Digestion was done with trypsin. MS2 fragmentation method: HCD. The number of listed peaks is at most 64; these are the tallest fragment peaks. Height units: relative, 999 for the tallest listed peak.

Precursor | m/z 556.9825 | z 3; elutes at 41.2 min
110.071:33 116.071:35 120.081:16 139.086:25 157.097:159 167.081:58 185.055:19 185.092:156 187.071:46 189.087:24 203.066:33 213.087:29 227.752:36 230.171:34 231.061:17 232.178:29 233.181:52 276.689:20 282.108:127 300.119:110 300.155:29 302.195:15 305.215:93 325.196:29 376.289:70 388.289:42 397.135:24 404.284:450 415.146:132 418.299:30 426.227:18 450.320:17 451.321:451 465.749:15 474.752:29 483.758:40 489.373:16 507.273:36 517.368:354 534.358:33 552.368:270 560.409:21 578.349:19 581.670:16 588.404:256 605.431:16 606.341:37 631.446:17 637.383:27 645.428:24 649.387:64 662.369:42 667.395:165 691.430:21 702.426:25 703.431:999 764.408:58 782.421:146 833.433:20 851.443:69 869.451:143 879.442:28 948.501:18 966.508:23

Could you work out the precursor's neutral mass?
First m/z − 1.00728, then × 3: 1667.926 Da.

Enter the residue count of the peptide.
Residues: 10.

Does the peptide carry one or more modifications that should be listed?
Modified: yes (a TMTpro tag on the N-terminus and a TMTpro tag on K10).

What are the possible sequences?
[TMTpro]-VLADPSDDTK[TMTpro] - 0.99

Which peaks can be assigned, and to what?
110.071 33 unassigned
116.071 35 unassigned
120.081 16 unassigned
139.086 25 unassigned
157.097 159 int. PS-CO
167.081 58 int. PS-H2O
185.055 19 int. SD-H2O
185.092 156 int. PS
187.071 46 int. AD
189.087 24 unassigned
203.066 33 int. SD
213.087 29 int. DP
227.752 36 unassigned
230.171 34 unassigned
231.061 17 int. DD
232.178 29 unassigned
233.181 52 unassigned
276.689 20 y2++
282.108 127 int. DPS-H2O
300.119 110 int. DPS
300.155 29 int. LAD
302.195 15 unassigned
305.215 93 cleaved tag
325.196 29 y3-H2O++
376.289 70 a1
388.289 42 unassigned
397.135 24 unassigned
404.284 450 b1
415.146 132 int. DPSD
418.299 30 unassigned
426.227 18 y5-H2O++
450.320 17 unassigned
451.321 451 y1
465.749 15 unassigned
474.752 29 y6-H2O++
483.758 40 y6++
489.373 16 a2
507.273 36 unassigned
517.368 354 b2
534.358 33 y2-H2O
552.368 270 y2
560.409 21 a3
578.349 19 unassigned
581.670 16 unassigned
588.404 256 b3
605.431 16 unassigned
606.341 37 unassigned
631.446 17 unassigned
637.383 27 unassigned
645.428 24 unassigned
649.387 64 y3-H2O
662.369 42 unassigned
667.395 165 y3
691.430 21 unassigned
702.426 25 unassigned
703.431 999 b4
764.408 58 y4-H2O
782.421 146 y4
833.433 20 unassigned
851.443 69 y5-H2O
869.451 143 y5
879.442 28 unassigned
948.501 18 y6-H2O
966.508 23 y6

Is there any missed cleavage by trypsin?
No missed cleavages.

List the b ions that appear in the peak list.
b1, b2, b3 and b4.

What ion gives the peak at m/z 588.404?
The peak at m/z 588.404 belongs to b3, i.e. the first 3 residues (VLA), charge 1+.

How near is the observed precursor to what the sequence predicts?
theoretical_mz=556.9815; error=+1.8 ppm.